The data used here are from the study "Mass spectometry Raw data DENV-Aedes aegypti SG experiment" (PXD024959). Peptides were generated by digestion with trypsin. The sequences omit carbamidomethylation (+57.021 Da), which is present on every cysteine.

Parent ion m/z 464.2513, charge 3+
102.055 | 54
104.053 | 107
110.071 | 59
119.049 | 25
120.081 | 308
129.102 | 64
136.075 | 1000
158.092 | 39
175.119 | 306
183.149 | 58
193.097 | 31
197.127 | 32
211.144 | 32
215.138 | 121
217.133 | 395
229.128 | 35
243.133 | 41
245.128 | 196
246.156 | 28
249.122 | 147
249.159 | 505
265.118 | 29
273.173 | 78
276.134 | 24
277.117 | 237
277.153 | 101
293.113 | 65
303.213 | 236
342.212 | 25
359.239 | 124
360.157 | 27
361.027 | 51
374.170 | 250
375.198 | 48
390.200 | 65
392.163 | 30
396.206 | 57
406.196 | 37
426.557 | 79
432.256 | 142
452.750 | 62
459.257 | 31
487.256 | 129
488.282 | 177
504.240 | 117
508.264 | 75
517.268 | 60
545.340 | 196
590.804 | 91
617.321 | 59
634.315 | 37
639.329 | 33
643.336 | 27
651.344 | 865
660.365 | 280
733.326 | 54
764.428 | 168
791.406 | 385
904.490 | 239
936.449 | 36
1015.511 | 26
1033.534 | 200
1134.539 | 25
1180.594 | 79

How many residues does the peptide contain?
Residues: 11.

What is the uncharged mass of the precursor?
Multiplying (m/z − 1.00728) by 3 gives a neutral mass of 1389.732 Da.

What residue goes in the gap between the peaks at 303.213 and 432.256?
Peak-to-peak difference 129.043; matches glutamate (E), residue mass 129.043.

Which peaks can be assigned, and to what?
y1 175.119, y2 303.213, y3 432.256, y4 545.340, y4^2 273.173, y5 660.365, y6 791.406, y6^2 396.206, y7 904.490, y7^2 452.750, y8 1033.534, y8^2 517.268, y9 1180.594, y9^2 590.804, y10^2 639.329, y10^3 426.557, b2 211.144, b4 487.256, y1-17 158.092, y5-17 643.336, y8-18 1015.511, y8-18^2 508.264, a2 183.149, a4 459.257, int IMD 360.157, int PFE 374.170, int FEI 390.200, int PFEIMD 733.326, imm E 102.055, imm M 104.053, imm F 120.081

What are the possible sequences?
{"IPFEIMDLEKR": 0.99}